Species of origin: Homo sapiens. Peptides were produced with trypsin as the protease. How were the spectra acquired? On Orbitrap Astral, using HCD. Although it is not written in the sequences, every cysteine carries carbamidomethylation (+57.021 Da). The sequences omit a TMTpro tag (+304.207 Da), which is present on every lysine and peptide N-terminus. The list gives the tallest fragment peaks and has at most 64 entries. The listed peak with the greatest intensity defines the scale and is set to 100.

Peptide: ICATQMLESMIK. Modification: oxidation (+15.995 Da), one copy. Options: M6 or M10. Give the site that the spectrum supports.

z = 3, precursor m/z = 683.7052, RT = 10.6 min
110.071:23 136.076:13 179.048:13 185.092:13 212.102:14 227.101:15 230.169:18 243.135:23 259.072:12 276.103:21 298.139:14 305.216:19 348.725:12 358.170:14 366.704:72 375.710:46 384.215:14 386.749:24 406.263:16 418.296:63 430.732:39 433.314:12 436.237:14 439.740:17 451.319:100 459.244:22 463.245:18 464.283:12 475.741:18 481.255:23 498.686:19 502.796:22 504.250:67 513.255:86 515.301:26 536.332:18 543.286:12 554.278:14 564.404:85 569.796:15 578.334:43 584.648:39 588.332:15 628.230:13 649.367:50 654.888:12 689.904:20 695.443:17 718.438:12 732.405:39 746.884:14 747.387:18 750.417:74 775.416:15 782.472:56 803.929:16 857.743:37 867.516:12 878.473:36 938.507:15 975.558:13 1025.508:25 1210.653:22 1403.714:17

The site is M6, and the peptide is written ICATQM[+15.9949]LESMIK. The evidence from y3 at 695.443, y4 at 782.472 and b6 at 1025.508 fits M6 and not M10.

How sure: confident, 99%
Assignments: {"y1": 451.319, "y2": 564.404, "b4": 750.417, "b1": 418.296, "y4": 782.472, "b3": 649.367, "b2": 578.334, "b4-H2O": 732.405, "b5": 878.473, "b6": 1025.508, "intact tag": 305.216, "y3": 695.443}